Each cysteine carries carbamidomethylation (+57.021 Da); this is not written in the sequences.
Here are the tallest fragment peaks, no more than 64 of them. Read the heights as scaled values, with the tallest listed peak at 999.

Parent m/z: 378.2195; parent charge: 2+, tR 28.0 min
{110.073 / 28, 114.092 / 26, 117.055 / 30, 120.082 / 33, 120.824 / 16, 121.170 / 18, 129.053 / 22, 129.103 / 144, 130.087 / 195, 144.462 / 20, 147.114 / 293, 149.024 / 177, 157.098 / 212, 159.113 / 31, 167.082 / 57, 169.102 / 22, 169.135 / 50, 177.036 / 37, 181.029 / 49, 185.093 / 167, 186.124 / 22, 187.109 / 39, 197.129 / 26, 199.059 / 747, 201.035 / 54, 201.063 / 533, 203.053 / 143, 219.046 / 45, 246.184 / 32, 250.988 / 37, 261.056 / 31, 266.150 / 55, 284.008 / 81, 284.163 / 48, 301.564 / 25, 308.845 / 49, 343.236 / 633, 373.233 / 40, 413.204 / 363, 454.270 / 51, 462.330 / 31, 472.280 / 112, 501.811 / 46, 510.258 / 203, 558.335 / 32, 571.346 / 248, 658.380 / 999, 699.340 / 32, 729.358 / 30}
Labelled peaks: 147.114 = y1, 246.184 = y2, 343.236 = y3, 472.280 = y4, 571.346 = y5, 658.380 = y6, 185.093 = b2, 284.163 = b3, 413.204 = b4, 510.258 = b5, 129.103 = y1-H2O, 130.087 = y1-NH3, 454.270 = y4-H2O, 167.082 = b2-H2O, 266.150 = b3-H2O, 157.098 = a2, 159.113 = int. SV-CO, 169.135 = int. PV-CO, 187.109 = int. SV, 197.129 = int. PV
Candidates, best first:
1) PSVEPVK, probability 0.99
Modified residues: none; Precursor error: +2.6 ppm; Backbone bonds with an ion: 6 of 6; Residues whose order the peaks leave open: none

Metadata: The sample was prepared from Homo sapiens. Cleaved with trypsin. Fragmentation = HCD.